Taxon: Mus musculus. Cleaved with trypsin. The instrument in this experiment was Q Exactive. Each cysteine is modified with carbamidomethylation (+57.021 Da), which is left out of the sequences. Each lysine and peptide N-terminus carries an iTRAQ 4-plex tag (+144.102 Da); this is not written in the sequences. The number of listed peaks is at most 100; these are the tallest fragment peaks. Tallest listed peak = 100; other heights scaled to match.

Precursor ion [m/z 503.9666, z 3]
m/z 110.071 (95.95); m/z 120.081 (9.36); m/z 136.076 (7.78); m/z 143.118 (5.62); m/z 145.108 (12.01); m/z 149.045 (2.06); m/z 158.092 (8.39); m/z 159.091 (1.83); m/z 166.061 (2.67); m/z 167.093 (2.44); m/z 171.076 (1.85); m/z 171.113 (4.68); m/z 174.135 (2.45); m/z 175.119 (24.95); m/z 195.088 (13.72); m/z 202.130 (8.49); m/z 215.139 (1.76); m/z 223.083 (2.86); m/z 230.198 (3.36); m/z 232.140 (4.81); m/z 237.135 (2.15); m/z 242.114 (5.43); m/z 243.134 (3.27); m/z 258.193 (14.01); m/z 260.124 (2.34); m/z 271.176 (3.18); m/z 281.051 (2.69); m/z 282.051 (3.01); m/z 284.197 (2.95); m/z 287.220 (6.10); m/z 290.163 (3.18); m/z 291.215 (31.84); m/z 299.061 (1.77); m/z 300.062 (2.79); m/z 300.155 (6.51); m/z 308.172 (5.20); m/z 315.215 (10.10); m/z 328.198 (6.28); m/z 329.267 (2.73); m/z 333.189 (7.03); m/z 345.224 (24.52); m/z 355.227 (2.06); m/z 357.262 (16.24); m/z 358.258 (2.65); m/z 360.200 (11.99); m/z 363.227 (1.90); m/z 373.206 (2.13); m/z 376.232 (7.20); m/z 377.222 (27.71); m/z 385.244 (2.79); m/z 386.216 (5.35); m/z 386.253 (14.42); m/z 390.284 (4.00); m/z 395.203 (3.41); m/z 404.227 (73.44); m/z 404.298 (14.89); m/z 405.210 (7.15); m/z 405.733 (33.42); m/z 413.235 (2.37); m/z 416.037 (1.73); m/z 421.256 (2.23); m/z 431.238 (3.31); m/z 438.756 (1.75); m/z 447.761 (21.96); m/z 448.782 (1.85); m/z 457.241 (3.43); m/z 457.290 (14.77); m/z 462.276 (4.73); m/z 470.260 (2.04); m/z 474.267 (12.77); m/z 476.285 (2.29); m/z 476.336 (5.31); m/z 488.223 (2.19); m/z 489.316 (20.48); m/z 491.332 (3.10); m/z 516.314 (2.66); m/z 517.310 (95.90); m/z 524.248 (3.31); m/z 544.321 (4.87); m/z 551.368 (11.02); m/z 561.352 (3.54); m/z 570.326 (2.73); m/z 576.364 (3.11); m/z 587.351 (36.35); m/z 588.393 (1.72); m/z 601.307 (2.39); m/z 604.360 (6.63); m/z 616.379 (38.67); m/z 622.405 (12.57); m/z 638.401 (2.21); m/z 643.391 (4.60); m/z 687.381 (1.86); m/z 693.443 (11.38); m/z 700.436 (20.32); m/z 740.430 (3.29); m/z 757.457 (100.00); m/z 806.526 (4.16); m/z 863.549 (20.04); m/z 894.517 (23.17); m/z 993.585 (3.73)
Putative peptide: STALVHGILEGIR (almost certain, 99%)
Modified residues: only the fixed ones; Molecular formula: C64[13C]3H116N19[15N]O19; Theoretical neutral mass: 1508.8797 Da; Explained intensity: 69%; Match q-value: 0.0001; Protein: NPC intracellular cholesterol transporter 2 (Npc2, Q9Z0J0); Observed mass: 1508.878 Da; Termini: one end was not made by the enzyme; Order not shown by the fragments: G11-I12
Annotated peaks:
757.46 y7
110.07 immonium H
517.31 b4
404.23 b3
616.38 b5
587.35 y5
405.73 b7^2
377.22 b6^2
175.12 y1
345.22 y3
894.52 y8
447.76 y8^2
489.32 a4
700.44 y6
195.09 int HG
474.27 y4
145.11 cleaved tag
158.09 y1-NH3
376.23 a3
333.19 b2
300.16 int LEG
328.20 y3-NH3
143.12 int GI-CO
386.22 b3-H2O
308.17 int HGI
232.14 b1
462.28 b8^2
171.11 int GI
993.59 y9
457.24 y4-NH3
740.43 y7-NH3
243.13 int LE
271.18 y2-NH3
284.20 int ALV
385.24 int TALV
570.33 y5-NH3
167.09 int HG-CO
421.26 int ALVH
237.14 int VH
215.14 int LE-CO
438.76 y8-H2O^2